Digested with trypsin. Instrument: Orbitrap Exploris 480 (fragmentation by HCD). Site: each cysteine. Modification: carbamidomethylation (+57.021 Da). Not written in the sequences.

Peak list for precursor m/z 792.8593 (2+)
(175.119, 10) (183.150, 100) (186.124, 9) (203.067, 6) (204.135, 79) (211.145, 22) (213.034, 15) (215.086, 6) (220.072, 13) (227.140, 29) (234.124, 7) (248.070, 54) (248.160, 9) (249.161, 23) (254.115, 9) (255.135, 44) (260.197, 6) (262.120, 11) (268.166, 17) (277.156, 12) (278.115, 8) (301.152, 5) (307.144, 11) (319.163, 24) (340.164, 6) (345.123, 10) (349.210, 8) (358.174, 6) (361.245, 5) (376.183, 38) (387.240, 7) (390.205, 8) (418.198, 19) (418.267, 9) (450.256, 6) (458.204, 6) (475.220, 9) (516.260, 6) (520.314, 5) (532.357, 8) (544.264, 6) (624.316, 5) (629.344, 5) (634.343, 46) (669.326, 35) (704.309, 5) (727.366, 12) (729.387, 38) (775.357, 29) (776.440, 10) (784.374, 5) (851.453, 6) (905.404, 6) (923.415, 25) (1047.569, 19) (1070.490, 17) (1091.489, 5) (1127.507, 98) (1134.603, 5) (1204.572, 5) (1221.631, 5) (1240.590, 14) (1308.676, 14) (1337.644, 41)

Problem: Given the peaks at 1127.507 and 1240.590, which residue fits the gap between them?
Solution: For a gap of 113.083, the match is leucine or isoleucine (L/I), with residue mass 113.084.

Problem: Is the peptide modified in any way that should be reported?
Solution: None.

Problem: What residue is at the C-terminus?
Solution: K (lysine).

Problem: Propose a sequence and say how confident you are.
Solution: SCPIGFECPSTTTK (99%)

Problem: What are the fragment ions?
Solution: 220.072 (a2+), 248.070 (b2+), 248.160 (y2+), 268.166 (int. PIG), 345.123 (b3+), 349.210 (y3+), 450.256 (y4+), 458.204 (b4+), 634.343 (y6+), 669.326 (y12++), 704.309 (int. PIGFEC), 905.404 (y8-H2O+), 923.415 (y8+), 1070.490 (y9+), 1127.507 (y10+), 1240.590 (y11+), 1337.644 (y12+)
Likely interfering peptide: IYSSSPVNLTSTSTK [z=2] - 277.156 (b2+), 851.453 (y8+), 1047.569 (y10+), 1134.603 (y11+), 1221.631 (y12+)